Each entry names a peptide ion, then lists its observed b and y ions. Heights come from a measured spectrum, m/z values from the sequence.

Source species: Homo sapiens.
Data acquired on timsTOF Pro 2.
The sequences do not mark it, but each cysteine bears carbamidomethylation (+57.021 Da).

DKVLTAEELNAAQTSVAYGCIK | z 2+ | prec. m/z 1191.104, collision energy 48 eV
mz=420.228; I=360; annotation=y3 | mz=477.249; I=999; annotation=y4 | mz=628.366; I=706; annotation=b6
mz=640.312; I=519; annotation=y5 | mz=711.349; I=679; annotation=y6 | mz=757.409; I=146; annotation=b7
mz=810.418; I=853; annotation=y7 | mz=897.450; I=653; annotation=y8 | mz=998.498; I=280; annotation=y9
mz=999.536; I=160; annotation=b9 | mz=1113.579; I=453; annotation=b10 | mz=1126.556; I=719; annotation=y10
mz=1184.616; I=919; annotation=b11 | mz=1197.593; I=133; annotation=y11 | mz=1268.630; I=613; annotation=y12
mz=1382.673; I=133; annotation=y13 | mz=1383.711; I=320; annotation=b13 | mz=1484.759; I=320; annotation=b14

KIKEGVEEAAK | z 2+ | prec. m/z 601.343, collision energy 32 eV
mz=547.272; I=999; annotation=y5 | mz=832.405; I=466; annotation=y8 | mz=913.499; I=949; annotation=b8
mz=960.500; I=666; annotation=y9 | mz=984.536; I=383; annotation=b9 | mz=1073.584; I=416; annotation=y10

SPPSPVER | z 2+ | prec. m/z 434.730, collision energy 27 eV
mz=282.145; I=200; annotation=b3 | mz=304.162; I=257; annotation=y2 | mz=466.230; I=48; annotation=b5
mz=500.283; I=262; annotation=y4 | mz=587.315; I=128; annotation=y5 | mz=684.367; I=999; annotation=y6

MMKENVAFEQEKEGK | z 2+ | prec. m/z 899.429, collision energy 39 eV
mz=461.272; I=721; annotation=y4 | mz=718.373; I=278; annotation=y6 | mz=733.337; I=999; annotation=b6
mz=804.374; I=583; annotation=b7 | mz=1065.521; I=278; annotation=y9 | mz=1080.485; I=305; annotation=b9